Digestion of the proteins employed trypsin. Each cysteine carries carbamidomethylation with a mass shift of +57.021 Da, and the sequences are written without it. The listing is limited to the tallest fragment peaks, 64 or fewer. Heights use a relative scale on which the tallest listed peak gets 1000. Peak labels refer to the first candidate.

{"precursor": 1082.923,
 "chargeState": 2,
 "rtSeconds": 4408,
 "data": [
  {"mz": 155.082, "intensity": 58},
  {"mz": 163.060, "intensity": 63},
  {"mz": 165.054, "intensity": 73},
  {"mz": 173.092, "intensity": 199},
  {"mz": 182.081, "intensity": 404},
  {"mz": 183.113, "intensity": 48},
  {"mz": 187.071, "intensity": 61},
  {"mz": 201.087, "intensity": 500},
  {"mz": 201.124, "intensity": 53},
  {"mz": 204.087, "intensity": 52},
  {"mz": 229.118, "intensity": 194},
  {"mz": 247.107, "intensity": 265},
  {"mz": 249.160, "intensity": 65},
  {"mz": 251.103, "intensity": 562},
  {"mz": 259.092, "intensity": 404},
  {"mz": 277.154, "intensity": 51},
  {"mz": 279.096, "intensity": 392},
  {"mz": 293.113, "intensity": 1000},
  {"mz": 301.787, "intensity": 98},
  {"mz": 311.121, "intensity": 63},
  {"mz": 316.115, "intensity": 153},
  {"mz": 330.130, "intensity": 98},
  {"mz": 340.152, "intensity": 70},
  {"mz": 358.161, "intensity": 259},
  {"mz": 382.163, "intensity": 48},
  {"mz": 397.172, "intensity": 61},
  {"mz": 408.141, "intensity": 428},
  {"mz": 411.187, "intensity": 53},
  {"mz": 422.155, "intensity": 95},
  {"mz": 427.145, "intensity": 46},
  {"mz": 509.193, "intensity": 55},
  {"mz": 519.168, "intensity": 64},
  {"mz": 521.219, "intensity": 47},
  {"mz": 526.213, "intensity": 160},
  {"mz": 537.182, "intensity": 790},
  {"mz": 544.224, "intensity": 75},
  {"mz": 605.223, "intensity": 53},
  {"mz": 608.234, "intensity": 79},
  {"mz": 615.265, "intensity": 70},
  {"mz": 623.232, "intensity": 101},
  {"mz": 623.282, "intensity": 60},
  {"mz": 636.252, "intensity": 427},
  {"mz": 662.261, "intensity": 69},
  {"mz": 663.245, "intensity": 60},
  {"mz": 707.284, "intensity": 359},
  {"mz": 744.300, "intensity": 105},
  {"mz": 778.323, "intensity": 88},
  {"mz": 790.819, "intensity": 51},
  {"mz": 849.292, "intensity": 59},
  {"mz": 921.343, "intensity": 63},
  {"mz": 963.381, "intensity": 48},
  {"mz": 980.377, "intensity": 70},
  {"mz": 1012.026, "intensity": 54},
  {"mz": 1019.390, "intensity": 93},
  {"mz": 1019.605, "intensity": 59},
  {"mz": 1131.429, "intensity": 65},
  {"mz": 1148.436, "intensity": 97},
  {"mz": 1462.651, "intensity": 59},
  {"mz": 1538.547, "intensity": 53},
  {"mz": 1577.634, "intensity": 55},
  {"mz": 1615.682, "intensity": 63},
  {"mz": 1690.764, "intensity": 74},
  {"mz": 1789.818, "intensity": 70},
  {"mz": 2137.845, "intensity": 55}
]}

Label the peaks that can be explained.
y1 +Y (182.08); y2 +E (311.12); y3 +A (382.16); b2 +DY (279.10); b3 +E (408.14); b4 +E (537.18); b5 +V (636.25); b6 +A (707.28); b7 +A (778.32); b9 +DS (980.38); y2-H2O (293.11); b4-H2O (519.17); a2 (251.10); internal EA-CO (173.09); internal AD (187.07); internal EA (201.09); internal EV-CO (201.12); internal EV (229.12); internal EE (259.09); internal EGE (316.12); internal EAE (330.13); internal EEV-H2O (340.15); internal EEV (358.16); internal YEE (422.16); internal YEEV (521.22)

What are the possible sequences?
1. DYEEVAADSMEGEEVEAEY	0.99

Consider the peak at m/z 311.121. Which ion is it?
The peak at m/z 311.121 is the ion y2, which here means the last 2 residues (EY), charge 1+.

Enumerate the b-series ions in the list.
b2, b3, b4, b5, b6, b7 and b9.

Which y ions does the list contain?
y1, y2 and y3.

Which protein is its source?
Tubulin alpha chain (SMACR_08161, A0A8S8ZBB6), residues 340 to 358.